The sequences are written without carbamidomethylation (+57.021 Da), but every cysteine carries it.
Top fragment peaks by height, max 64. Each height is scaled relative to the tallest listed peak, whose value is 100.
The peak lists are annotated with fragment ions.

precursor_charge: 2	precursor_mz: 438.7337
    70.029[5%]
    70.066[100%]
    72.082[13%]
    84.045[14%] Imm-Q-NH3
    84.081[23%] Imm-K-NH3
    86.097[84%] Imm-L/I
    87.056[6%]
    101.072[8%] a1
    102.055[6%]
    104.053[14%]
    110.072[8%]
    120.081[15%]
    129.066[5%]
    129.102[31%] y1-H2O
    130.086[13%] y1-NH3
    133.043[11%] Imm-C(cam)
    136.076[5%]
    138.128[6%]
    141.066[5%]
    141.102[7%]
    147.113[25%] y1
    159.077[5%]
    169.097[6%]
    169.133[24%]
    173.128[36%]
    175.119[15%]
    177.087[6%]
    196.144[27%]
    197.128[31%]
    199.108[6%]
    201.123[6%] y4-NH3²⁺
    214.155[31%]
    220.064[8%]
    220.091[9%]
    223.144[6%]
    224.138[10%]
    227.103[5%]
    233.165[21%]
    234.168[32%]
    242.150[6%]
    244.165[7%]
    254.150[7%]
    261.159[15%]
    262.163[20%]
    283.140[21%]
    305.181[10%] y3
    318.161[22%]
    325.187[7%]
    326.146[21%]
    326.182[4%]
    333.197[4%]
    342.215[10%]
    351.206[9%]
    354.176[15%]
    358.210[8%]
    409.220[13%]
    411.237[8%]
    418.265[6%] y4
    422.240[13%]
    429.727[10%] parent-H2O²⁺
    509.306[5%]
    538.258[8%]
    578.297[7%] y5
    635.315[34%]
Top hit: QGLCLGTK
Confidence in the match: leaning, 65%
Alternative assignments: QLGCLGTK [doubtful, 25%]
Observed mass: 875.453 Da

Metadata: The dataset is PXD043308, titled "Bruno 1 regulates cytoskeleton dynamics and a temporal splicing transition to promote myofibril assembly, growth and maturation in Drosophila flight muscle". The sample analysed here came from Drosophila melanogaster. Protease used: trypsin. Mass spectrometer Q Exactive HF, fragmentation HCD.